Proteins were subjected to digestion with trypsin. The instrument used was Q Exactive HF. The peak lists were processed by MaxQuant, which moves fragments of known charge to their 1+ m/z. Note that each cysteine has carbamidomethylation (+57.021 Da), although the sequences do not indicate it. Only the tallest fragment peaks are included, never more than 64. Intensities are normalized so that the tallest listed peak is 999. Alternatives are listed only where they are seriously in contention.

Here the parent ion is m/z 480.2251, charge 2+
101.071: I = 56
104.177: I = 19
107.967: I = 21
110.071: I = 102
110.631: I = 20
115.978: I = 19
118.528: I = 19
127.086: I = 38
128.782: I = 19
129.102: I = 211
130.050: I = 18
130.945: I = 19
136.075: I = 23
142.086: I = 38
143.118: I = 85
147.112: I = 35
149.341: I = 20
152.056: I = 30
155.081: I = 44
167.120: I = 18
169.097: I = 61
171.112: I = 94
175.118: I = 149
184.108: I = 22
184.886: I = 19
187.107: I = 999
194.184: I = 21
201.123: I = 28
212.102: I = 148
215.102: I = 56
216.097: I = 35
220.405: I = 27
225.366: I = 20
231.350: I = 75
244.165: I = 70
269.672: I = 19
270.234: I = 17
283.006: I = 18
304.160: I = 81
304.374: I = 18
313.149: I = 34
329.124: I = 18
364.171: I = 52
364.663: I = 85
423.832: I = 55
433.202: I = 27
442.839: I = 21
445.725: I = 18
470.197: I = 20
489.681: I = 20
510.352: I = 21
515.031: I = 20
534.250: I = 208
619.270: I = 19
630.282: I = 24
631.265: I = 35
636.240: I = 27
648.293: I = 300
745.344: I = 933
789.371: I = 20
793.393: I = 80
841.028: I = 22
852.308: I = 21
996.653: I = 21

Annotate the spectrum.
y1 +R at 175.118 | y2 +E at 304.160 | y3 +E at 433.202 | y4 +T at 534.250 | y5 +N at 648.293 | y6 +P at 745.344 | b2 +DV at 215.102 | y5-H2O at 630.282 | y5-NH3 at 631.265 | y6-H2O^2+ at 364.171 | y6-NH3^2+ at 364.663 | a2 at 187.107 | internal-PN-CO at 184.108 | internal-PN at 212.102 | internal-NT at 216.097 | internal-PNT at 313.149

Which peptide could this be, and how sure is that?
DVPNTEER
Match probability: 0.99

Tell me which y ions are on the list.
y1, y2, y3, y4, y5 and y6.

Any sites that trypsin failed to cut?
None.